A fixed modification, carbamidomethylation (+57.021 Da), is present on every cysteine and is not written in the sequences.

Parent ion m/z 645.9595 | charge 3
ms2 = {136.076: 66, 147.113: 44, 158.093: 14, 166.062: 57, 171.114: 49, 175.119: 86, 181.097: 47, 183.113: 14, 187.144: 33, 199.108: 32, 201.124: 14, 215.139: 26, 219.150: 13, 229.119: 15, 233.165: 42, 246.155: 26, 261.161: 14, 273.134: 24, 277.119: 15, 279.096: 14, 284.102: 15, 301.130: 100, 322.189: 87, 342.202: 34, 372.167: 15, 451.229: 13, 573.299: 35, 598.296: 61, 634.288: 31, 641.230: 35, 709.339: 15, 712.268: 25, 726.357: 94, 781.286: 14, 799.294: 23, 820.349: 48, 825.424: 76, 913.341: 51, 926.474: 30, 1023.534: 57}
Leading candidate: YHAN[Ammonia-loss]GDASNPTVQFEFR - likely, 70%
Measured neutral mass: 1934.857 Da
Peak identities:
mz,ion
301.130,b2
726.357,y5
322.189,y2
175.119,y1
825.424,y6
136.076,Imm-Y
598.296,y4
1023.534,y8
913.341,b9
171.114,int(PT-CO)
181.097,int(PT-H2O)
573.299,int(PTVQF)
641.230,b6
199.108,int(PT)
926.474,y7
712.268,b7
273.134,a2
799.294,b8
709.339,y5-NH3
372.167,b3
277.119,int(FE)
158.093,y1-NH3
201.124,int(TV)
183.113,int(TV-H2O)
781.286,b8-H2O
451.229,y3

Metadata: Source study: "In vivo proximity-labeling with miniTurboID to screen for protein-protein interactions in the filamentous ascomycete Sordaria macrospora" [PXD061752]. Taxon: Sordaria macrospora. The sample: material: mycelium, biotin affinity-enriched proteins; medium: Biomalt maize medium. Digest: trypsin. Mass spectrometer: Q Exactive HF. Multiply charged fragments may be listed at their singly charged m/z, since the data were charge-deconvoluted.